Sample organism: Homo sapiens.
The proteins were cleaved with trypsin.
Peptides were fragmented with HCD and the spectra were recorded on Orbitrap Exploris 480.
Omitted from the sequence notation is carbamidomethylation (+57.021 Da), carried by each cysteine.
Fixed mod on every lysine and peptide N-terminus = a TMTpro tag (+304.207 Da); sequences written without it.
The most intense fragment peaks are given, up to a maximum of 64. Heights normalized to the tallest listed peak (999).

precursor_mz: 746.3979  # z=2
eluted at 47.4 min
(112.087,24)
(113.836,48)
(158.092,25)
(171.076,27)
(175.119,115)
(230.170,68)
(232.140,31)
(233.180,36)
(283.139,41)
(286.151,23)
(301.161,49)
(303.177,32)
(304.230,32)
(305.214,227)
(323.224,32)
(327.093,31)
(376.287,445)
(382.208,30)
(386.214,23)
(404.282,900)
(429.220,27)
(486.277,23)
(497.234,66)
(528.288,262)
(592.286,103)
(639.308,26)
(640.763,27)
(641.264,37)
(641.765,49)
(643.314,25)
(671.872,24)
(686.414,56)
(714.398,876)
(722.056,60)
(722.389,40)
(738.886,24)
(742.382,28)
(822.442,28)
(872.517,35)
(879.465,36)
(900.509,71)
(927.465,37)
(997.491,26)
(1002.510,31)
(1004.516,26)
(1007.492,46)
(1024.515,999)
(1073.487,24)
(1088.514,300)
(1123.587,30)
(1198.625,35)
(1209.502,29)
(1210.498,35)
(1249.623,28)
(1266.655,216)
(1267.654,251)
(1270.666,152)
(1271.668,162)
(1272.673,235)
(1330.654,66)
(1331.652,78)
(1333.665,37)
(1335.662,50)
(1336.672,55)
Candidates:
1. VPGQVDAAM[+15.9949]AGR (very strong, 99%)
Theoretical neutral mass: 1490.7836 Da
Precursor error: -1.6 ppm
Bond coverage: 6 of 11
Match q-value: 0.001
Organism: Homo sapiens
Order not fixed by the main ion series: P2-Q4, V5-D6, A7-M9
Peak annotations: 1024.515 (y11-CH4SO), 404.282 (b1), 714.398 (precursor-CH4SO(2+)), 376.287 (a1), 1088.514 (y11), 528.288 (y6-CH4SO), 305.214 (whole tag), 175.119 (y1), 592.286 (y6), 900.509 (b6), 497.234 (internal-PGQVD), 686.414 (b4), 283.139 (internal-PGQ), 927.465 (y10-CH4SO), 872.517 (a6), 303.177 (y3), 232.140 (y2), 382.208 (internal-PGQV), 742.382 (y8-CH4SO), 643.314 (y7-CH4SO), 158.092 (y1-NH3), 112.087 (imm R-NH3), 286.151 (y3-NH3), 386.214 (y4-CH4SO)